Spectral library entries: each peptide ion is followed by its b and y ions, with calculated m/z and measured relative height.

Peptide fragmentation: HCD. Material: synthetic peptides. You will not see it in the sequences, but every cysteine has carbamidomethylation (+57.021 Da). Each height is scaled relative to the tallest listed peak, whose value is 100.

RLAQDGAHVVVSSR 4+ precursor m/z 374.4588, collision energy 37
- m/z 175.119 | y 74 | ann y1
- m/z 262.151 | y 17 | ann y2
- m/z 270.192 | y 100 | ann b2
- m/z 341.230 | y 69 | ann b3
- m/z 349.183 | y 75 | ann y3
- m/z 392.227 | y 12 | ann y7^2+
- m/z 425.220 | y 10 | ann b8^2+
- m/z 448.251 | y 43 | ann y4
- m/z 456.257 | y 3 | ann y9^2+
- m/z 469.288 | y 12 | ann b4
- m/z 547.320 | y 99 | ann y5
- m/z 584.315 | y 5 | ann b5
- m/z 646.388 | y 84 | ann y6
- m/z 712.374 | y 21 | ann b7
- m/z 783.447 | y 11 | ann y7

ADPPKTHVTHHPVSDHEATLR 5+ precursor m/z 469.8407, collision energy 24
- m/z 187.071 | y 100 | ann b2
- m/z 363.698 | y 15 | ann y6^2+
- m/z 375.528 | y 77 | ann y10^3+
- m/z 389.251 | y 15 | ann y3
- m/z 421.212 | y 31 | ann y7^2+
- m/z 460.288 | y 38 | ann y4
- m/z 464.728 | y 15 | ann y8^2+
- m/z 500.583 | y 15 | ann y13^3+
- m/z 533.606 | y 8 | ann y14^3+
- m/z 562.788 | y 62 | ann y10^2+
- m/z 589.330 | y 15 | ann y5
- m/z 688.024 | y 15 | ann y18^3+

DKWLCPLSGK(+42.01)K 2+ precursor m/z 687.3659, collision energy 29
- m/z 147.113 | y 9 | ann y1
- m/z 244.129 | y 41 | ann b2
- m/z 317.218 | y 6 | ann y2
- m/z 374.240 | y 13 | ann y3
- m/z 416.223 | y 4 | ann y7^2+
- m/z 430.208 | y 44 | ann b3
- m/z 461.272 | y 20 | ann y4
- m/z 543.293 | y 31 | ann b4
- m/z 565.805 | y 9 | ann y9^2+
- m/z 574.356 | y 4 | ann y5
- m/z 614.313 | y 1 | ann b10^2+
- m/z 629.852 | y 26 | ann y10^2+
- m/z 671.409 | y 99 | ann y6
- m/z 703.323 | y 23 | ann b5
- m/z 831.439 | y 100 | ann y7
- m/z 913.460 | y 5 | ann b7
- m/z 944.523 | y 82 | ann y8
- m/z 1000.492 | y 3 | ann b8
- m/z 1130.603 | y 76 | ann y9
- m/z 1227.619 | y 6 | ann b10

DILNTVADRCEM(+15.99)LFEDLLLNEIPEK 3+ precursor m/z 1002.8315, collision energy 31
- m/z 147.113 | y 12 | ann y1
- m/z 229.118 | y 22 | ann b2
- m/z 276.155 | y 4 | ann y2
- m/z 342.202 | y 10 | ann b3
- m/z 373.208 | y 100 | ann y3
- m/z 486.292 | y 11 | ann y4
- m/z 557.293 | y 3 | ann b5
- m/z 615.335 | y 2 | ann y5
- m/z 717.821 | y 10 | ann b12^2+
- m/z 729.378 | y 13 | ann y6
- m/z 730.388 | y 2 | ann y12^2+
- m/z 774.363 | y 7 | ann b13^2+
- m/z 842.462 | y 16 | ann y7
- m/z 955.546 | y 12 | ann y8
- m/z 969.932 | y 3 | ann b16^2+
- m/z 998.527 | y 2 | ann b9
- m/z 1068.630 | y 6 | ann y9
- m/z 1158.557 | y 3 | ann b10
- m/z 1176.067 | y 3 | ann y19^2+
- m/z 1183.657 | y 6 | ann y10
- m/z 1261.101 | y 3 | ann b21^2+
- m/z 1276.125 | y 3 | ann y21^2+
- m/z 1312.699 | y 6 | ann y11
- m/z 1434.635 | y 7 | ann b12
- m/z 1547.719 | y 4 | ann b13

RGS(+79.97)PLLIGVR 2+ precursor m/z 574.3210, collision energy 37
- m/z 175.119 | y 37 | ann y1
- m/z 214.130 | y 15 | ann b2
- m/z 274.187 | y 1 | ann y2
- m/z 331.209 | y 9 | ann y3
- m/z 381.128 | y 7 | ann b3
- m/z 384.261 | y 2 | ann y7^2+
- m/z 444.293 | y 10 | ann y4
- m/z 557.377 | y 10 | ann y5
- m/z 591.265 | y 5 | ann b5
- m/z 670.461 | y 4 | ann y6
- m/z 704.349 | y 7 | ann b6
- m/z 767.514 | y 100 | ann y7
- m/z 817.433 | y 2 | ann b7
- m/z 874.455 | y 4 | ann b8

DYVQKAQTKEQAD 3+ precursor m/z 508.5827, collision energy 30
- m/z 134.045 | y 20 | ann y1
- m/z 205.082 | y 8 | ann y2
- m/z 279.098 | y 48 | ann b2
- m/z 333.140 | y 2 | ann y3
- m/z 378.166 | y 4 | ann b3
- m/z 462.183 | y 2 | ann y4
- m/z 509.762 | y 28 | ann y9^2+
- m/z 573.791 | y 36 | ann y10^2+
- m/z 590.278 | y 4 | ann y5
- m/z 623.325 | y 100 | ann y11^2+
- m/z 691.326 | y 14 | ann y6
- m/z 704.857 | y 4 | ann y12^2+
- m/z 705.357 | y 4 | ann b6
- m/z 819.384 | y 8 | ann y7
- m/z 890.421 | y 20 | ann y8
- m/z 1018.516 | y 16 | ann y9

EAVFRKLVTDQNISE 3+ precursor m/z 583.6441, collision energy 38
- m/z 148.060 | y 100 | ann y1
- m/z 201.087 | y 30 | ann b2
- m/z 235.092 | y 97 | ann y2
- m/z 300.155 | y 8 | ann b3
- m/z 422.756 | y 2 | ann b7^2+
- m/z 472.290 | y 1 | ann b8^2+
- m/z 522.814 | y 3 | ann b9^2+
- m/z 580.327 | y 16 | ann b10^2+
- m/z 603.325 | y 9 | ann b5
- m/z 701.378 | y 16 | ann b12^2+
- m/z 731.420 | y 8 | ann b6
- m/z 757.920 | y 2 | ann b13^2+
- m/z 844.504 | y 8 | ann b7
- m/z 943.572 | y 9 | ann b8
- m/z 1044.620 | y 2 | ann b9
- m/z 1159.647 | y 7 | ann b10
- m/z 1287.706 | y 2 | ann b11
- m/z 1401.749 | y 1 | ann b12

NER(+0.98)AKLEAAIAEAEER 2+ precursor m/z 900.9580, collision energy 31
- m/z 175.119 | y 13 | ann y1
- m/z 244.093 | y 48 | ann b2
- m/z 304.162 | y 21 | ann y2
- m/z 401.178 | y 27 | ann b3
- m/z 433.204 | y 4 | ann y3
- m/z 472.215 | y 19 | ann b4
- m/z 504.241 | y 21 | ann y4
- m/z 600.310 | y 4 | ann b5
- m/z 633.284 | y 13 | ann y5
- m/z 665.354 | y 16 | ann y12^2+
- m/z 700.873 | y 25 | ann y13^2+
- m/z 704.321 | y 36 | ann y6
- m/z 713.394 | y 13 | ann b6
- m/z 779.415 | y 15 | ann y14^2+
- m/z 817.405 | y 28 | ann y7
- m/z 842.437 | y 9 | ann b7
- m/z 843.936 | y 4 | ann y15^2+
- m/z 888.442 | y 39 | ann y8
- m/z 913.474 | y 5 | ann b8
- m/z 959.479 | y 62 | ann y9
- m/z 984.511 | y 3 | ann b9
- m/z 1088.522 | y 92 | ann y10
- m/z 1097.595 | y 4 | ann b10
- m/z 1201.606 | y 100 | ann y11
- m/z 1329.701 | y 43 | ann y12
- m/z 1400.738 | y 58 | ann y13
- m/z 1497.754 | y 1 | ann b14

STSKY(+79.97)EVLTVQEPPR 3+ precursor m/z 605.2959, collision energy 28
- m/z 175.119 | y 13 | ann y1
- m/z 272.172 | y 3 | ann y2
- m/z 313.666 | y 7 | ann y5^2+
- m/z 369.224 | y 61 | ann y3
- m/z 438.181 | y 4 | ann b7^2+
- m/z 498.267 | y 38 | ann y4
- m/z 545.247 | y 12 | ann b9^2+
- m/z 626.326 | y 100 | ann y5
- m/z 725.394 | y 29 | ann y6
- m/z 776.286 | y 12 | ann b6
- m/z 826.442 | y 39 | ann y7
- m/z 875.355 | y 37 | ann b7
- m/z 939.526 | y 5 | ann y8
- m/z 988.439 | y 27 | ann b8
- m/z 1089.486 | y 7 | ann b9

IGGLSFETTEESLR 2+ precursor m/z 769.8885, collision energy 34
- m/z 171.113 | y 28 | ann b2
- m/z 175.119 | y 19 | ann y1
- m/z 228.134 | y 100 | ann b3
- m/z 288.203 | y 4 | ann y2
- m/z 341.218 | y 5 | ann b4
- m/z 375.235 | y 18 | ann y3
- m/z 428.250 | y 3 | ann b5
- m/z 504.278 | y 19 | ann y4
- m/z 556.267 | y 1 | ann y9^2+
- m/z 575.319 | y 1 | ann b6
- m/z 633.320 | y 14 | ann y5
- m/z 734.368 | y 27 | ann y6
- m/z 835.416 | y 66 | ann y7
- m/z 964.458 | y 66 | ann y8
- m/z 1111.527 | y 61 | ann y9
- m/z 1198.559 | y 97 | ann y10
- m/z 1311.643 | y 4 | ann y11
- m/z 1368.664 | y 7 | ann y12
- m/z 1425.686 | y 18 | ann y13

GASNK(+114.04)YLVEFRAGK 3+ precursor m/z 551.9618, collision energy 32
- m/z 129.066 | y 18 | ann b2
- m/z 147.113 | y 5 | ann y1
- m/z 204.134 | y 3 | ann y2
- m/z 216.098 | y 4 | ann b3
- m/z 275.171 | y 3 | ann y3
- m/z 286.643 | y 1 | ann b5^2+
- m/z 289.674 | y 9 | ann y5^2+
- m/z 330.141 | y 2 | ann b4
- m/z 368.175 | y 2 | ann b6^2+
- m/z 403.730 | y 18 | ann y7^2+
- m/z 424.717 | y 1 | ann b7^2+
- m/z 431.272 | y 7 | ann y4
- m/z 460.272 | y 9 | ann y8^2+
- m/z 541.803 | y 15 | ann y9^2+
- m/z 572.279 | y 11 | ann b5
- m/z 578.341 | y 48 | ann y5
- m/z 662.872 | y 16 | ann y10^2+
- m/z 690.357 | y 9 | ann b11^2+
- m/z 707.383 | y 100 | ann y6
- m/z 719.894 | y 10 | ann y11^2+
- m/z 725.875 | y 2 | ann b12^2+
- m/z 735.342 | y 19 | ann b6
- m/z 754.386 | y 2 | ann b13^2+
- m/z 763.410 | y 27 | ann y12^2+
- m/z 806.452 | y 76 | ann y7
- m/z 848.426 | y 17 | ann b7
- m/z 919.536 | y 31 | ann y8
- m/z 947.495 | y 2 | ann b8
- m/z 1082.599 | y 18 | ann y9

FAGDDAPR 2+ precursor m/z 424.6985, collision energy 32
- m/z 175.119 | y 19 | ann y1
- m/z 219.113 | y 16 | ann b2
- m/z 272.172 | y 9 | ann y2
- m/z 276.134 | y 2 | ann b3
- m/z 343.209 | y 46 | ann y3
- m/z 458.236 | y 35 | ann y4
- m/z 573.263 | y 9 | ann y5
- m/z 630.284 | y 100 | ann y6
- m/z 701.321 | y 67 | ann y7

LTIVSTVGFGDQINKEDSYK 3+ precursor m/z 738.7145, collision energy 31
- m/z 147.113 | y 20 | ann y1
- m/z 215.139 | y 64 | ann b2
- m/z 310.176 | y 11 | ann y2
- m/z 328.223 | y 13 | ann b3
- m/z 397.208 | y 27 | ann y3
- m/z 427.292 | y 8 | ann b4
- m/z 498.753 | y 1 | ann y8^2+
- m/z 512.235 | y 16 | ann y4
- m/z 562.783 | y 5 | ann y9^2+
- m/z 620.296 | y 4 | ann y10^2+
- m/z 641.278 | y 12 | ann y5
- m/z 648.807 | y 15 | ann y11^2+
- m/z 722.341 | y 22 | ann y12^2+
- m/z 750.852 | y 83 | ann y13^2+
- m/z 769.373 | y 11 | ann y6
- m/z 800.386 | y 41 | ann y14^2+
- m/z 850.910 | y 29 | ann y15^2+
- m/z 883.416 | y 29 | ann y7
- m/z 894.426 | y 100 | ann y16^2+
- m/z 943.960 | y 58 | ann y17^2+
- m/z 996.500 | y 15 | ann y8
- m/z 1000.502 | y 22 | ann y18^2+
- m/z 1051.026 | y 7 | ann y19^2+
- m/z 1124.558 | y 12 | ann y9
- m/z 1239.585 | y 7 | ann y10
- m/z 1296.607 | y 29 | ann y11
- m/z 1443.675 | y 11 | ann y12
- m/z 1500.697 | y 33 | ann y13
- m/z 1599.765 | y 4 | ann y14
- m/z 1700.813 | y 1 | ann y15